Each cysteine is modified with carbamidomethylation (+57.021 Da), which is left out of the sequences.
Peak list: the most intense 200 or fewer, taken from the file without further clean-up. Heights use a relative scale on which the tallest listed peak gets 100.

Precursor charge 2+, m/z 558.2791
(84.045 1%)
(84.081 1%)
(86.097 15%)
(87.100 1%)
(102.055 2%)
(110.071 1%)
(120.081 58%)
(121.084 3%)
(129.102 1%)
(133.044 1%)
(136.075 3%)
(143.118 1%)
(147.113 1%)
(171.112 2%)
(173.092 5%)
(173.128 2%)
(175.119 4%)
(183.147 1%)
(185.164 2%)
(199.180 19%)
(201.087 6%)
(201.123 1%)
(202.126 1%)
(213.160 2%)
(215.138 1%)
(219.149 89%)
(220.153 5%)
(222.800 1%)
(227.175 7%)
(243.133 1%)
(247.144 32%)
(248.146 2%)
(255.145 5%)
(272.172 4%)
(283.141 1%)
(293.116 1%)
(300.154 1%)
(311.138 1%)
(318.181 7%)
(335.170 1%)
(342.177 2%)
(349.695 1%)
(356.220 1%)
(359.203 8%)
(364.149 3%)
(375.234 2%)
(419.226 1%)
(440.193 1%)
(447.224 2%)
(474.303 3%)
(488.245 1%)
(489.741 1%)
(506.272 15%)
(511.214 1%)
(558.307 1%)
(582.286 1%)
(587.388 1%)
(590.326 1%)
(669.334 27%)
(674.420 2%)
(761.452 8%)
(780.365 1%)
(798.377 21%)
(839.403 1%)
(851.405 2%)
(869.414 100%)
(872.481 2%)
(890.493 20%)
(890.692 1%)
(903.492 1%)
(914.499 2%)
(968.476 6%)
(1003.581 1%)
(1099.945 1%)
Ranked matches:
  FVAEYFSPR - 99%
Monoisotopic mass: 1114.5447 Da; Mass error: -1.0 ppm; Share of listed intensity explained: 80%; Bonds covered: 8 of 8; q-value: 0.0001; Precursor neutral mass: 1114.544 Da
Interpreted peaks: 175.12 y1 +R | 272.17 y2 +P | 359.20 y3 +S | 506.27 y4 +F | 669.33 y5 +Y | 335.17 y5²⁺ | 798.38 y6 +E | 869.41 y7 +A | 968.48 y8 +V | 247.14 b2 +FV | 318.18 b3 +A | 447.22 b4 +E | 255.15 y2-NH3 | 342.18 y3-NH3 | 780.37 y6-H2O | 851.41 y7-H2O | 219.15 a2 | 419.23 a4 | 143.12 int. VA-CO | 171.11 int. VA | 173.09 int. AE-CO | 201.09 int. AE | 293.12 int. EY | 300.15 int. VAE | 311.14 int. YF | 364.15 int. AEY | 84.05 Imm-E-H2O | 102.06 Imm-E | 120.08 Imm-F | 136.08 Imm-Y | 121.08 Imm-F iso1 | 220.15 a2 iso1 | 248.15 b2 iso1

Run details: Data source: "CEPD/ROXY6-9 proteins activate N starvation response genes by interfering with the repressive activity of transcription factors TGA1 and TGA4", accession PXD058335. The sample was prepared from Arabidopsis thaliana. Recorded for this sample: strain: Col-0; material: root; treatment: biotin 150 µM, 1 h; extract: streptavidin pull-down of biotinylated proteins. Proteins were proteolysed with trypsin. Recorded on Q Exactive HF. Processing: isotope clusters collapsed and converted to charge 1; other peaks left as measured.